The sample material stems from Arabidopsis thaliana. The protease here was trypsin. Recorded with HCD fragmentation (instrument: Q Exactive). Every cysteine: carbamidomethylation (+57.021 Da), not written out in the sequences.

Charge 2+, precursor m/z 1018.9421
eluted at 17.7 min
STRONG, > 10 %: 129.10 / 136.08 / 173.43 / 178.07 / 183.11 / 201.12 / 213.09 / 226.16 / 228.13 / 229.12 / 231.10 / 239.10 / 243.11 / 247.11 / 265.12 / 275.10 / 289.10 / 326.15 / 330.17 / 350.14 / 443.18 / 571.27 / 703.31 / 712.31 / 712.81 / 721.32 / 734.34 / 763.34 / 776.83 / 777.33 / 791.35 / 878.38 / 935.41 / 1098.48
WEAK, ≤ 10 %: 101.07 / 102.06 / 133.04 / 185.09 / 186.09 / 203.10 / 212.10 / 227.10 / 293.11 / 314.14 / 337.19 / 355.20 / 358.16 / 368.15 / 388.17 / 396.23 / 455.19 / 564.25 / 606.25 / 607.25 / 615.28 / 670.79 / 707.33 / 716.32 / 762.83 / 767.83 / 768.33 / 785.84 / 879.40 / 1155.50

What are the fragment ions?
101.07 = imm Q, 102.06 = imm E, 136.08 = imm Y, 186.09 = int(GQ), 201.12 = int(EV-CO), 203.10 = int(TE-CO), 213.09 = int(TE-H2O), 226.16 = b(2), 227.10 = int(PE), 229.12 = int(EV), 231.10 = int(TE), 239.10 = y(2), 243.11 = int(GGQ), 265.12 = int(EY-CO), 275.10 = int(EY-H2O), 293.11 = int(EY), 314.14 = int(PES), 330.17 = int(TEV), 337.19 = b(3)-H2O, 350.14 = y(3)-H2O, 355.20 = b(3), 358.16 = int(EVE), 368.15 = y(3), 443.18 = int(PESE), 571.27 = b(5), 670.79 = b(13)²⁺, 712.31 = b(14)-H2O²⁺, 712.81 = b(14)-NH3²⁺, 716.32 = b(6)-H2O, 721.32 = b(14)²⁺, 734.34 = b(6), 776.83 = b(15)-H2O²⁺, 777.33 = b(15)-H2O²⁺ isotope, 785.84 = b(15)²⁺, 791.35 = b(7), 878.38 = b(8), 935.41 = b(9), 1098.48 = b(10), 1155.50 = b(11)

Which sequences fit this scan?
KPESEYGSGYGGQTEVEYG
Confidence in the match: secure

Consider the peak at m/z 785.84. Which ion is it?
The ion b(15)²⁺ accounts for m/z 785.84: the first 15 residues (KPESEYGSGYGGQTE), charge 2+.

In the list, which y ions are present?
y2 and y3.

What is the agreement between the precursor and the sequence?
Calculated m/z 1018.9396 implies an error of +2.4 ppm.

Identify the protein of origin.
Uncharacterized protein At5g39570 (At5g39570, Q9FKA5), residues 119 to 137.